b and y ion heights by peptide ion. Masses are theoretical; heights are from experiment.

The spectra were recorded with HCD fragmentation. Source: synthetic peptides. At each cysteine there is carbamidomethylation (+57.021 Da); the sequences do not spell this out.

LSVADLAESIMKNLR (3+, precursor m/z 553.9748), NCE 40
175.119 <929> <y1>
201.123 <999> <b2>
288.203 <120> <y2>
300.192 <70> <b3>
402.246 <160> <y3>
431.252 <110> <y7++>
495.774 <110> <y8++>
530.341 <190> <y4>
531.292 <180> <y9++>
587.834 <200> <y10++>
645.348 <200> <y11++>
680.866 <340> <y12++>
730.401 <100> <y13++>
773.917 <170> <y14++>
861.497 <330> <y7>
990.540 <320> <y8>
1061.577 <230> <y9>
1174.661 <60> <y10>

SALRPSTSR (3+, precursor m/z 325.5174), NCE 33
159.076 <180> <b2>
175.119 <500> <y1>
262.151 <110> <y2>
274.145 <160> <y5++>
352.196 <130> <y6++>
363.199 <70> <y3>
408.738 <859> <y7++>
444.257 <500> <y8++>
450.231 <170> <y4>
547.283 <999> <y5>

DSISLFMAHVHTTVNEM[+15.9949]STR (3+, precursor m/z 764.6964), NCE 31
175.119 <90> <y1>
203.066 <420> <b2>
316.150 <230> <b3>
403.182 <250> <b4>
596.275 <90> <y10++>
645.809 <50> <y11++>
714.338 <250> <y12++>
749.857 <250> <y13++>
753.320 <80> <y6>
815.377 <430> <y14++>
888.911 <909> <y15++>
945.453 <480> <y16++>
953.436 <240> <y8>
988.969 <999> <y17++>
1045.511 <80> <y18++>
1054.483 <290> <y9>
1191.542 <450> <y10>
1290.611 <160> <y11>
1427.670 <60> <y12>

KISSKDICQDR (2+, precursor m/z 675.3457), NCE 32
175.119 <240> <y1>
242.186 <140> <b2>
418.204 <70> <y3>
467.724 <100> <y7++>
544.345 <90> <b5>
554.756 <420> <y9++>
578.235 <160> <y4>
611.298 <330> <y10++>
691.319 <310> <y5>
806.346 <360> <y6>
1021.473 <280> <y8>
1108.505 <999> <y9>
1175.573 <70> <b10>
1221.589 <180> <y10>

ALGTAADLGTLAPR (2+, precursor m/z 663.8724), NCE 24
175.119 <30> <y1>
185.128 <370> <b2>
242.150 <140> <b3>
272.172 <549> <y2>
343.209 <380> <y3>
414.235 <220> <b5>
456.293 <150> <y4>
485.272 <120> <b6>
543.301 <70> <y11++>
557.341 <220> <y5>
571.812 <170> <y12++>
600.299 <170> <b7>
614.362 <999> <y6>
628.354 <90> <y13++>
713.383 <130> <b8>
727.446 <430> <y7>
770.404 <40> <b9>
842.473 <749> <y8>
871.452 <60> <b10>
913.510 <969> <y9>
984.547 <719> <y10>
1055.573 <60> <b12>
1085.595 <120> <y11>
1142.616 <569> <y12>